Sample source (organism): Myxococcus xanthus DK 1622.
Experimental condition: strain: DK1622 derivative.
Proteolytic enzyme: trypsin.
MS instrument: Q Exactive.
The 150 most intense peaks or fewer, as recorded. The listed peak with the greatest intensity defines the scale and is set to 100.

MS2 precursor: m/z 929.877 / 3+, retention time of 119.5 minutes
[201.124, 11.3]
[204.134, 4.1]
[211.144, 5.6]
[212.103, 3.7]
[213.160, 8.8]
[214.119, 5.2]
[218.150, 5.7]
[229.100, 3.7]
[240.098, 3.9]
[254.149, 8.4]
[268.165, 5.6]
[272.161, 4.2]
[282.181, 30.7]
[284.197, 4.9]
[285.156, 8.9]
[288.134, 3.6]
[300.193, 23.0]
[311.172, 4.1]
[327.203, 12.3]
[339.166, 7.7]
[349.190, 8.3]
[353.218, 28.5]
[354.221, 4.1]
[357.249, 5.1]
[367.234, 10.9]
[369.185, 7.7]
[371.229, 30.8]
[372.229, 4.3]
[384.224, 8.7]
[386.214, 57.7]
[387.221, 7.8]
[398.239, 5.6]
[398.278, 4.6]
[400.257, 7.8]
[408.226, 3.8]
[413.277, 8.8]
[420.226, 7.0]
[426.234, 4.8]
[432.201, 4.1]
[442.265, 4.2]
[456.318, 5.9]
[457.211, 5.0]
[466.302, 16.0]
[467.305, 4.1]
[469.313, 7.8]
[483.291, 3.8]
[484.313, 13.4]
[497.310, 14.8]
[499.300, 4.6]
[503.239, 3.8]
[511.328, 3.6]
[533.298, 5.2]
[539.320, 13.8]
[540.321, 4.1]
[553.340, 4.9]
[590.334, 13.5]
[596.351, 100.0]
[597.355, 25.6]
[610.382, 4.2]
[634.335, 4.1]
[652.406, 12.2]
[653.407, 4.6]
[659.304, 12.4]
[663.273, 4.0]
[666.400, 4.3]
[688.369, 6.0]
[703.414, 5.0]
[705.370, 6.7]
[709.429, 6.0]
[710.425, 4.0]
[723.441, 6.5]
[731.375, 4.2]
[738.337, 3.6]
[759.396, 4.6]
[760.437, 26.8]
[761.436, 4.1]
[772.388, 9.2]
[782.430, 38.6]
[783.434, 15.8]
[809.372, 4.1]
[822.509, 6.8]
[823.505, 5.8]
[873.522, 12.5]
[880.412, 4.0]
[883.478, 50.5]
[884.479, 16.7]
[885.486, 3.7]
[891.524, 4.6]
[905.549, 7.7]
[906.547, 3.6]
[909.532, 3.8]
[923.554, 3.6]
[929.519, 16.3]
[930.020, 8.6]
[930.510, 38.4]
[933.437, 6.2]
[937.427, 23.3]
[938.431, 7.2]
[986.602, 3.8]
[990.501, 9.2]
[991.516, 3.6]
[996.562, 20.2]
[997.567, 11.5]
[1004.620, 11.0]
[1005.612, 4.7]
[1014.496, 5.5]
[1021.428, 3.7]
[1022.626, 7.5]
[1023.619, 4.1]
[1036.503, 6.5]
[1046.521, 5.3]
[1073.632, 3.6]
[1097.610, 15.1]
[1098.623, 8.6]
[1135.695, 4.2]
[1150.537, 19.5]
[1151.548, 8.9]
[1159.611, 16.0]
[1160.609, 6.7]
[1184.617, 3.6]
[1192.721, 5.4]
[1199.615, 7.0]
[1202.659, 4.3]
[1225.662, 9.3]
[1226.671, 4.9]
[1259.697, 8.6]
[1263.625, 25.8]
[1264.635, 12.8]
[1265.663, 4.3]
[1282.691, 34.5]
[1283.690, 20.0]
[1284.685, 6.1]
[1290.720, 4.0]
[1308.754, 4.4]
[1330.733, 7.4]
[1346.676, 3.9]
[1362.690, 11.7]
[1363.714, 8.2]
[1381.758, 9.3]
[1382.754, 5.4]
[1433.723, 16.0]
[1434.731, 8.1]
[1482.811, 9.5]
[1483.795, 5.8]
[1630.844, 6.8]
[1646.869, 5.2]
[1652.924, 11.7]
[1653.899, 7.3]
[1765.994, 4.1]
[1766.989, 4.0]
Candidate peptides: {"ISVLAPIGSALIGLTVGQTITWPLPGGR": "very high, 99%"}
Chemical formula: C129H215N33O35
Calculated monoisotopic mass: 2786.6058 Da
Explained intensity: 49%
Bonds covered: 19 of 27
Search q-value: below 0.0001
Protein match: Regulator of nucleoside diphosphate kinase (rnk, Q1D5H4)
Position in protein: 90-117
Order not fixed by the main ion series: I1-S2, P6-A10, P25-R28
Ions assigned: 201.12 b2+, 211.14 int PI, 212.10 int PGG, 254.15 int SAL-H2O, 268.17 int PIG, 272.16 int SAL, 282.18 b3-H2O+, 284.20 int VLA, 285.16 int VGQ, 288.13 int TW, 300.19 b3+, 369.19 y4-NH3+, 371.23 int SVLA, 372.23 int SVLA M+1, 386.21 y4+, 387.22 y4+ M+1, 413.28 b4+, 426.23 int PIGSA, 456.32 a5+, 466.30 b5-H2O+, 467.31 b5-H2O+ M+1, 484.31 b5+, 499.30 y5+, 539.32 int PIGSAL, 540.32 int PIGSAL M+1, 596.35 y6+, 597.36 y6+ M+1, 782.43 y7+, 783.43 y7+ M+1, 883.48 y8+, 884.48 y8+ M+1, 885.49 y8+ M+2, 891.52 b10-H2O+, 909.53 b10+, 996.56 y9+, 997.57 y9+ M+1, 1004.62 b11-H2O+, 1022.63 b11+, 1097.61 y10+, 1192.72 b13+, 1225.66 y11+, 1226.67 y11+ M+1, 1265.66 y12-NH3+, 1282.69 y12+, 1283.69 y12+ M+1, 1284.69 y12+ M+2, 1381.76 y13+, 1382.75 y13+ M+1, 1482.81 y14+, 1652.92 y16+, 1765.99 y17+, 1766.99 y17+ M+1
Looks chimeric with: LVGGVAVINVGAATETEMK, charge 2, m/z 930.00; its peaks: 213.16 b2+, 327.20 b4+, 497.31 b6+, 738.34 y6+, 809.37 y7+, 823.51 b9+, 880.41 y8+, 937.43 y9+, 1036.50 y10+, 1150.54 y11+, 1263.63 y12+, 1362.69 y13+, 1433.72 y14+